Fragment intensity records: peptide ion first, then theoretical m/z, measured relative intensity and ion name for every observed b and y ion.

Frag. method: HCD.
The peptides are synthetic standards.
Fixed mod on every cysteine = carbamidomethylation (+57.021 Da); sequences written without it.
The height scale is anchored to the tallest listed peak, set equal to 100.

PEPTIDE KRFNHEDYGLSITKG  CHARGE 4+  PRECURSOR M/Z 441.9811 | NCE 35
143.105 ... 1 (b2^2+); 204.134 ... 45 (y2); 209.637 ... 5 (y4^2+); 253.153 ... 8 (y5^2+); 285.203 ... 2 (b2); 305.182 ... 87 (y3); 309.695 ... 1 (y6^2+); 309.819 ... 3 (b7^3+);
342.190 ... 17 (b5^2+); 383.181 ... 1 (b9^3+); 406.712 ... 17 (b6^2+); 418.266 ... 22 (y4); 432.272 ... 1 (b3); 449.886 ... 1 (b11^3+); 464.225 ... 55 (b7^2+); 494.240 ... 1 (y13^3+);
505.298 ... 44 (y5); 521.263 ... 1 (b13^3+); 545.757 ... 13 (b8^2+); 574.268 ... 100 (b9^2+); 618.382 ... 1 (y6); 630.810 ... 11 (b10^2+); 674.326 ... 2 (b11^2+); 683.374 ... 4 (b5);
812.416 ... 2 (b6); 927.443 ... 2 (b7); 1147.528 ... 2 (b9)

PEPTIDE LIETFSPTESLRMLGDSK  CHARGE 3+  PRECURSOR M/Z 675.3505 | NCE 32
147.113 ... 39 (y1); 227.175 ... 58 (b2); 234.145 ... 58 (y2); 349.172 ... 4 (y3); 356.218 ... 14 (b3); 406.193 ... 15 (y4); 457.266 ... 4 (b4); 519.277 ... 6 (y5);
618.816 ... 8 (y11^2+); 650.318 ... 6 (y6); 667.343 ... 100 (y12^2+); 710.859 ... 73 (y13^2+); 784.393 ... 47 (y14^2+); 834.917 ... 46 (y15^2+); 889.467 ... 9 (b8); 899.438 ... 79 (y16^2+);
919.503 ... 5 (y8); 955.980 ... 14 (y17^2+); 1006.535 ... 11 (y9); 1135.578 ... 8 (y10); 1236.625 ... 13 (y11); 1333.678 ... 39 (y12); 1420.710 ... 13 (y13)

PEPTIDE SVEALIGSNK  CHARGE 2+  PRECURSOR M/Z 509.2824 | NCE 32
147.113 ... 19 (y1); 187.108 ... 70 (b2); 261.156 ... 13 (y2); 316.150 ... 23 (b3); 316.192 ... 3 (y6^2+); 348.188 ... 10 (y3); 387.187 ... 25 (b4); 405.209 ... 71 (y4);
500.271 ... 11 (b5); 518.293 ... 54 (y5); 631.377 ... 29 (y6); 702.414 ... 45 (y7); 831.457 ... 100 (y8)

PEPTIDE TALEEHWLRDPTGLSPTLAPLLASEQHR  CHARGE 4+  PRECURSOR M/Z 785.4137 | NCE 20
173.092 ... 7 (b2); 175.119 ... 12 (y1); 312.178 ... 6 (y2); 328.659 ... 5 (y5^2+); 364.178 ... 7 (y6^2+); 420.720 ... 12 (y7^2+); 440.236 ... 7 (y3); 525.788 ... 100 (y9^2+);
561.307 ... 9 (y10^2+); 568.796 ... 9 (b9^2+); 569.279 ... 14 (y4); 626.309 ... 55 (b10^2+); 630.014 ... 5 (y18^3+); 656.311 ... 33 (y5); 668.357 ... 13 (y19^3+); 673.350 ... 12 (b18^3+);
681.320 ... 8 (b6); 697.029 ... 30 (b19^3+); 716.899 ... 22 (y13^2+); 720.390 ... 10 (y20^3+); 725.360 ... 7 (b12^2+); 727.348 ... 59 (y6); 729.380 ... 36 (b20^3+); 753.870 ... 7 (b13^2+);
758.085 ... 11 (y21^3+); 760.415 ... 18 (y14^2+); 767.074 ... 15 (b21^3+); 804.769 ... 8 (b22^3+); 810.412 ... 15 (b14^2+); 828.448 ... 11 (b23^3+); 840.432 ... 33 (y7); 853.928 ... 26 (b15^2+);
944.518 ... 55 (y18^2+); 980.484 ... 11 (b8); 1009.521 ... 30 (b18^2+); 1045.039 ... 93 (b19^2+); 1050.569 ... 44 (y9); 1150.108 ... 10 (b21^2+)

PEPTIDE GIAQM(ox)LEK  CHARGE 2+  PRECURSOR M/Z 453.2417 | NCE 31
147.113 ... 13 (y1); 171.113 ... 36 (b2); 242.150 ... 4 (b3); 276.155 ... 9 (y2); 332.670 ... 3 (y5^2+); 368.189 ... 7 (y6^2+); 389.239 ... 11 (y3); 536.275 ... 25 (y4);
664.333 ... 18 (y5); 735.371 ... 100 (y6)

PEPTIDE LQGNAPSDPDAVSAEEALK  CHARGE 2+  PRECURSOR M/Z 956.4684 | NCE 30
147.113 ... 9 (y1); 242.150 ... 37 (b2); 299.171 ... 13 (b3); 331.234 ... 12 (y3); 413.214 ... 13 (b4); 460.277 ... 11 (y4); 484.251 ... 48 (b5); 660.356 ... 5 (y6);
714.846 ... 32 (y14^2+); 747.388 ... 28 (y7); 750.365 ... 10 (y15^2+); 846.457 ... 13 (y8); 917.494 ... 17 (y9); 1129.573 ... 78 (y11); 1244.600 ... 14 (y12); 1331.633 ... 12 (y13);
1428.685 ... 100 (y14); 1499.722 ... 14 (y15)

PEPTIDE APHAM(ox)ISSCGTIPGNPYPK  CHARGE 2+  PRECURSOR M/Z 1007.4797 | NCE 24
244.166 ... 11 (y2); 306.156 ... 5 (b3); 504.282 ... 10 (y4); 524.229 ... 3 (b5); 637.313 ... 5 (b6); 772.399 ... 41 (y7); 885.483 ... 3 (y8); 885.901 ... 5 (b17^2+);
923.435 ... 100 (y17^2+); 971.961 ... 4 (y18^2+); 1043.552 ... 5 (y10); 1242.561 ... 26 (b12); 1290.615 ... 3 (y12); 1377.647 ... 6 (y13); 1490.731 ... 4 (y14); 1510.678 ... 4 (b15);
1637.766 ... 4 (y15); 1770.794 ... 3 (b17)

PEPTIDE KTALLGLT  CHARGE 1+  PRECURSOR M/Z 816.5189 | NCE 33
120.066 ... 17 (y1); 230.150 ... 17 (b2); 233.150 ... 9 (y2); 290.171 ... 3 (y3); 301.187 ... 17 (b3); 403.255 ... 8 (y4); 414.271 ... 70 (b4); 516.339 ... 4 (y5);
527.355 ... 100 (b5); 584.377 ... 60 (b6); 697.461 ... 99 (b7)

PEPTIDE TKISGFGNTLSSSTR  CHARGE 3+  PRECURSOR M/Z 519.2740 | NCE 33
175.119 ... 4 (y1); 225.619 ... 1 (y4^2+); 230.150 ... 10 (b2); 269.135 ... 1 (y5^2+); 276.167 ... 2 (y2); 325.677 ... 1 (y6^2+); 343.234 ... 5 (b3); 363.199 ... 7 (y3);
376.201 ... 1 (y7^2+); 403.214 ... 1 (b8^2+); 430.266 ... 2 (b4); 450.231 ... 20 (y4); 453.738 ... 4 (b9^2+); 487.287 ... 5 (b5); 510.280 ... 1 (b10^2+); 535.267 ... 1 (y10^2+);
537.263 ... 100 (y5); 553.796 ... 1 (b11^2+); 634.356 ... 3 (b6); 650.347 ... 18 (y6); 691.377 ... 3 (b7); 727.884 ... 1 (y14^2+); 751.394 ... 4 (y7); 805.420 ... 6 (b8);
865.437 ... 1 (y8); 906.468 ... 8 (b9); 922.459 ... 1 (y9); 1019.552 ... 1 (b10); 1069.527 ... 1 (y10); 1126.549 ... 1 (y11); 1213.581 ... 1 (y12)

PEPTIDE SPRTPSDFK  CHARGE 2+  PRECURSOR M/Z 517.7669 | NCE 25
147.113 ... 13 (y1); 185.092 ... 1 (b2); 294.181 ... 87 (y2); 341.193 ... 1 (b3); 371.180 ... 1 (b7^2+); 409.208 ... 1 (y3); 425.725 ... 1 (y7^2+); 442.241 ... 1 (b4);
444.714 ... 1 (b8^2+); 474.251 ... 1 (y8^2+); 626.326 ... 1 (b6); 694.341 ... 1 (y6); 741.353 ... 100 (b7); 850.442 ... 1 (y7); 888.421 ... 15 (b8)